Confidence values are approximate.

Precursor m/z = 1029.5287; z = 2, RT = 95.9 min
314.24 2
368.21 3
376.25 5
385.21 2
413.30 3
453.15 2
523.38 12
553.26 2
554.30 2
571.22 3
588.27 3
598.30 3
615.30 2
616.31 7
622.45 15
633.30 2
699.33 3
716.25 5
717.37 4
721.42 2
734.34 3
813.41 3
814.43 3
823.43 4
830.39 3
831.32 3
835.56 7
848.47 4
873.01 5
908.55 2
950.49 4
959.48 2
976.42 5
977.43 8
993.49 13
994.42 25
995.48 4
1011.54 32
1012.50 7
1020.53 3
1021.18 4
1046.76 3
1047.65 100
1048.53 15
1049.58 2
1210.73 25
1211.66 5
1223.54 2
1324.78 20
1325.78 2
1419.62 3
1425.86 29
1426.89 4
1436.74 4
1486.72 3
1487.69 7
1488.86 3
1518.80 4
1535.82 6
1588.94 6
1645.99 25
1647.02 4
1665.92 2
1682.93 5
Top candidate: GANAVGYTNYPDNVVFK[+229.1629] (0.99)
Molecular formula: C91[13C]4H141N22[15N]O28; Bonds covered: 12 of 16; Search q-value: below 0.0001; Source protein: Pyruvate carboxylase, mitochondrial (PC, P11498); Position in protein: 645-661; Order not shown by the fragments: G1-A4, N13-V14
Assignments:
314.24	b4
376.25	y1
385.21	a5
413.30	b5
523.38	y2
615.30	b7-H2O
616.31	b7-NH3
622.45	y3
633.30	b7
734.34	b8
823.43	y12 2+
830.39	b9-H2O
835.56	y5
848.47	b9
873.01	y13 2+
950.49	y6
993.49	b10-H2O
994.42	b10-NH3
995.48	b10-NH3 M+1
1011.54	b10
1012.50	b10 M+1
1047.65	y7
1048.53	y7 M+1
1210.73	y8
1211.66	y8 M+1
1223.54	b12
1324.78	y9
1325.78	y9 M+1
1419.62	b14-NH3
1425.86	y10
1426.89	y10 M+1
1436.74	b14
1518.80	b15-NH3
1535.82	b15
1588.94	y11
1645.99	y12
1647.02	y12 M+1
1665.92	b16-NH3
1682.93	b16

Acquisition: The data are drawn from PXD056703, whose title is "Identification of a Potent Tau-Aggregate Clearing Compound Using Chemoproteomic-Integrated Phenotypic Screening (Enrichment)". The sample material stems from Homo sapiens. Live SH-SY5Y cells treated with probe (5 µM) ± competitor (25 µM) 30 min; lysis, CuAAC click to biotin-azide, MeOH/CHCl3 precipitation, reduction/alkylation, streptavidin enrichment, on-bead trypsin digestion, TMT labelling, fractionation; Orbitrap Fusion Lumos. Recorded for this sample: strain: SH-SY5Y; material: cell lysate; extract: streptavidin enrichment of probe-labelled proteins. Protein cleavage by trypsin. Fragment spectra were generated by CID and measured on Orbitrap Fusion Lumos. Fragment m/z values are accurate only to about 0.5.